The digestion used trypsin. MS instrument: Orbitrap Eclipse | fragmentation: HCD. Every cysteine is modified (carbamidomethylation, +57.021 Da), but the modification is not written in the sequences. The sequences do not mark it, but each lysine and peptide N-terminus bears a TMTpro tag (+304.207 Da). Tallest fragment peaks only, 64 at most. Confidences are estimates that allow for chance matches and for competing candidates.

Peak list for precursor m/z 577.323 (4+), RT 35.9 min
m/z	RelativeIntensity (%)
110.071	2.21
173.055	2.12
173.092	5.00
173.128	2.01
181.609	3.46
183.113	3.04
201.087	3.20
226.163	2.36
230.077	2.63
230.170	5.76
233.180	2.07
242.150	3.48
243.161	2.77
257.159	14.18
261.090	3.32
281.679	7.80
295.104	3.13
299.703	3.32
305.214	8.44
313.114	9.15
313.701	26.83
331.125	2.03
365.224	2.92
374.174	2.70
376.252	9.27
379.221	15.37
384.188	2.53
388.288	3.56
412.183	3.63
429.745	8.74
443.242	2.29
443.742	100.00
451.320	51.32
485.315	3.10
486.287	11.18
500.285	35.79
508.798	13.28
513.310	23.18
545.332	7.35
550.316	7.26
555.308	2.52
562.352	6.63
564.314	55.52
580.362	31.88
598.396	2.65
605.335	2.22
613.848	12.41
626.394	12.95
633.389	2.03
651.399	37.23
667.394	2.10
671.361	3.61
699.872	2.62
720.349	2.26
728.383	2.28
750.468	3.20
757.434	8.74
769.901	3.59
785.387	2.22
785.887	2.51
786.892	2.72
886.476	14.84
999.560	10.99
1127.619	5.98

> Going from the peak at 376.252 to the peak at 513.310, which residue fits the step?
A residue mass of 137.059, that of histidine (H), matches the observed gap of 137.058.

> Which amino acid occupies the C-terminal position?
The residue is lysine (K).

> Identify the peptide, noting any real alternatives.
AHLMEIQVN[Deamidated]GGTVAEK
Posterior probability: 98%
Competing matches: n/a

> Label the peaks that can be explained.
b5++ 443.74; b7++ 564.31; y1 451.32; y3 651.40; b6++ 500.29; y2 580.36; b3++ 313.70; b2 513.31; b4++ 379.22; b5 886.48; b2++ 257.16; b3 626.39; b8++ 613.85; b6 999.56; b1 376.25; b4 757.43; cleaved tag 305.21; y2-H2O++ 281.68; y2-H2O 562.35; b7 1127.62; int(AE-CO) 173.09; b9++ 671.36; b12-H2O++ 769.90; int(IQ) 242.15; int(ME) 261.09; int(AE) 201.09; y4 750.47; a2 485.32; int(LME) 374.17; a3 598.40; int(N[Deamidated]GG) 230.08; b10++ 699.87; b7-H2O++ 555.31; y1++ 226.16; b11++ 728.38; b8-NH3++ 605.34; imm. H 110.07; int(N[Deamidated]G) 173.06; int(N[Deamidated]GGT) 331.13; y3-H2O 633.39

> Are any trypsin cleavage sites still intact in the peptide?
Zero missed sites.

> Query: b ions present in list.
b1, b2, b3, b4, b5, b6, b7, b8, b9, b10 and b11.

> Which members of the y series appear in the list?
y1, y2, y3 and y4.

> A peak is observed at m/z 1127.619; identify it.
At m/z 1127.619: b7, corresponding to the first 7 residues (AHLMEIQ), charge 1+.